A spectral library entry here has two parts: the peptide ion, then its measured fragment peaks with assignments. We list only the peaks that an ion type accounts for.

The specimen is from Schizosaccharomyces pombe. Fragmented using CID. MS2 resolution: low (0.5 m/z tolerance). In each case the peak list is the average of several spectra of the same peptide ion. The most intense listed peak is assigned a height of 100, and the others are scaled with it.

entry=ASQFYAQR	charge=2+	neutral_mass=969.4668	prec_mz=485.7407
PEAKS
(477.00,100%) [precursor-H2O++]
(684.30,55%) [y5]
(537.30,40%) [y4]
(406.60,39%) [y6++]
(374.20,28%) [y3]
(434.20,13%) [b4]
(597.30,13%) [b5]
(685.40,11%) [y5 iso1]
(303.10,10%) [y2]
(175.20,9%) [y1]
(450.40,8%) [y7++]
(640.40,8%) [a6]
(796.40,7%) [b7]
(812.40,7%) [y6]
(538.30,5%) [y4 iso1]
(287.20,5%) [b3]
(579.20,5%) [b5-H2O]
(795.30,3%) [y6-NH3]
(797.30,2%) [b7 iso1]
(598.30,2%) [b5 iso1]
(435.30,2%) [b4 iso1]
(375.30,2%) [y3 iso1]
//
Confidence in the match: 0.99

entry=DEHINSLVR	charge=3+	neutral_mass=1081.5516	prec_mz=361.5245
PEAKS
(274.20,100%) [y2]
(355.50,80%) [precursor-H2O+++]
(396.40,41%) [b7-H2O++]
(387.40,33%) [y3]
(410.90,24%) [y7-H2O++]
(474.30,18%) [y4]
(305.10,17%) [b5++]
(405.30,14%) [b7++]
(348.70,13%) [b6++]
(419.90,11%) [y7++]
(696.30,11%) [b6]
(609.30,9%) [b5]
(245.10,6%) [b2]
(495.20,5%) [b4]
(175.10,5%) [y1]
(475.40,4%) [y4 iso1]
(217.10,4%) [a2]
(237.70,4%) [y4++]
(388.30,3%) [y3 iso1]
//
Confidence in the match: 0.99

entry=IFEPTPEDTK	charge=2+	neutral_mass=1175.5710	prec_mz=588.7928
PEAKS
(787.40,100%) [y7]
(916.40,37%) [y8]
(579.60,31%) [precursor-H2O++]
(261.10,22%) [b2]
(788.30,18%) [y7 iso1]
(390.20,18%) [b3]
(233.20,15%) [a2]
(898.40,14%) [y8-H2O]
(570.30,9%) [b5-H2O]
(917.50,8%) [y8 iso1]
(929.30,8%) [b8]
(458.80,6%) [y8++]
(248.20,5%) [y2]
(769.30,4%) [y7-H2O]
(532.30,3%) [y9++]
(230.10,3%) [y2-H2O]
(363.30,2%) [y3]
(690.30,2%) [y6]
(1063.60,2%) [y9]
(391.20,1%) [b3 iso1]
//
Confidence in the match: 0.99

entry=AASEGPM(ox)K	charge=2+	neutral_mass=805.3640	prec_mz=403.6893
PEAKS
(394.70,100%) [precursor-H2O++]
(664.30,27%) [y6]
(323.70,13%) [y6-H2O++]
(448.20,8%) [y4]
(332.70,7%) [y6++]
(143.10,4%) [b2]
(665.30,3%) [y6 iso1]
(577.30,3%) [y5]
(359.20,3%) [b4]
(341.20,2%) [b4-H2O]
(368.20,2%) [y7++]
(391.30,2%) [y3]
(660.30,2%) [b7]
(230.10,1%) [b3]
//
Confidence in the match: 0.99

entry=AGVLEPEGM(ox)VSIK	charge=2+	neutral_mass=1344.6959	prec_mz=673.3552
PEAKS
(876.40,100%) [y8]
(877.50,18%) [y8 iso1]
(1005.40,17%) [y9]
(470.30,16%) [b5]
(438.90,7%) [y8++]
(452.30,5%) [b5-H2O]
(442.30,4%) [a5]
(559.90,3%) [y10++]
(637.70,3%) [y12++]
(1118.50,3%) [y10]
(1006.50,3%) [y9 iso1]
(650.50,3%) [y6]
(313.30,2%) [a4]
(999.50,2%) [b10]
(341.20,2%) [b4]
(651.60,1%) [y6 iso1]
//
Confidence in the match: 0.99

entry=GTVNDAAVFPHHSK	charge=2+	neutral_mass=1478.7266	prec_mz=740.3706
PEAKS
(605.30,100%) [y5]
(851.50,47%) [y7]
(752.50,42%) [y6]
(993.60,37%) [y9]
(922.60,36%) [y8]
(710.30,32%) [b8-H2O]
(606.40,23%) [y5 iso1]
(1109.60,21%) [b11]
(852.60,20%) [y7 iso1]
(753.40,20%) [y6 iso1]
(1246.60,20%) [b12]
(587.30,19%) [y5-H2O]
(994.70,18%) [y9 iso1]
(371.10,17%) [y3]
(508.30,17%) [y4]
(541.30,13%) [b6-NH3]
(833.50,12%) [y7-H2O]
(923.60,12%) [y8 iso1]
(629.30,10%) [b7]
(1247.70,10%) [b12 iso1]
(353.20,10%) [y3-H2O]
(700.40,9%) [a8]
(540.30,9%) [b6-H2O]
(490.30,7%) [y4-H2O]
//
Confidence in the match: 0.99